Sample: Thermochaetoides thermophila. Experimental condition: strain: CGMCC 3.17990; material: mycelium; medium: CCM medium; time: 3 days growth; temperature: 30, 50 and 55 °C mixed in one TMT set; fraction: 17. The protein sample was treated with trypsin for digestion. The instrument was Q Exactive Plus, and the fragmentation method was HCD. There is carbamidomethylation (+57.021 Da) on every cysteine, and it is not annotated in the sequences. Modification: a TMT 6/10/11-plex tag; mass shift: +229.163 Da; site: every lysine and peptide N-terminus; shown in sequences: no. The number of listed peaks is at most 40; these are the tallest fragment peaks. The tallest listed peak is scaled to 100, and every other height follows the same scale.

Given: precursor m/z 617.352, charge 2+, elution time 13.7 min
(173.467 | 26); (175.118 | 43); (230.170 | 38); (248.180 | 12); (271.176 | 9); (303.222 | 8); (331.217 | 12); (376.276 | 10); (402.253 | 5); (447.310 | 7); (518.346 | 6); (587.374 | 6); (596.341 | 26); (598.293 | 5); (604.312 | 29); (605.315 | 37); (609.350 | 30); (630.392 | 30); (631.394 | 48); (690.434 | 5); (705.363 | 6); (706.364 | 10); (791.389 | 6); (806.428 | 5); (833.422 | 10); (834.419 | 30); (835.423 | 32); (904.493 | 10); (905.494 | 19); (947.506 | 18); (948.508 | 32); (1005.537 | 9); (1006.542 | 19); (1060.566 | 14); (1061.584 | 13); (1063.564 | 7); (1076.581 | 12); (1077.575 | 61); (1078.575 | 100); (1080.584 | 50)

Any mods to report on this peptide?
None to report.

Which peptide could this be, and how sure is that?
TASDTQLIR
Confidence in the match: firm
Other possibilities: none

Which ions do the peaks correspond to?
mz,ion
175.118,y1
630.392,y5
331.217,b1
402.253,b2
604.312,b4
705.363,b5
833.422,b6
271.176,y2-NH3
303.222,a1
230.170,intact tag

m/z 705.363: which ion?
m/z 705.363 represents b5, namely the first 5 residues (TASDT), charge 1+.

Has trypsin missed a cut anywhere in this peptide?
Zero.

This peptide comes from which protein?
T-complex protein 1 subunit zeta (CTHT_0019120, G0S2Z9, Chaetomium thermophilum), residues 200 to 208.

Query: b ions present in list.
b1, b2, b4, b5 and b6.